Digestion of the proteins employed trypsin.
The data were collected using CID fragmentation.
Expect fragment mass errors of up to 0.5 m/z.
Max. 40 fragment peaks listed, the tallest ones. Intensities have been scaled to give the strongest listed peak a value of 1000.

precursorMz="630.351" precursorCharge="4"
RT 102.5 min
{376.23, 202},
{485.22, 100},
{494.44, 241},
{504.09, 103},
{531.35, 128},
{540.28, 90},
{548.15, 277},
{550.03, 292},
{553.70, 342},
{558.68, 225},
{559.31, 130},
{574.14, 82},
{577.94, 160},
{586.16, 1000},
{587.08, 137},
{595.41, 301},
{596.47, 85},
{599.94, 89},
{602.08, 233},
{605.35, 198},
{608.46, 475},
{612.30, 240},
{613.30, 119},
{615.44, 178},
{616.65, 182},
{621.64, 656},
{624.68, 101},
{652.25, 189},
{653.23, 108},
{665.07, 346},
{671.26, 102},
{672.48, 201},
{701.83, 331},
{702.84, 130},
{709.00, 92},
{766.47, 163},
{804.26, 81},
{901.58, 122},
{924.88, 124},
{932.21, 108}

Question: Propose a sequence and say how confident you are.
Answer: [+229.1629]-LGGTIDDC[+57.0215]ELVEGLVLTQK[+229.1629], 99%

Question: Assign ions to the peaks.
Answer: 376.23 [y1], 494.44 [y7++], 540.28 [b4-H2O], 605.35 [y3], 608.46 [y9++], 652.25 [b10++], 665.07 [y10++], 671.26 [b5], 701.83 [b11++], 766.47 [b12++]

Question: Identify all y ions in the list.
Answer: y1, y3, y7, y9 and y10.

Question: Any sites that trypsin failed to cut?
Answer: None were missed.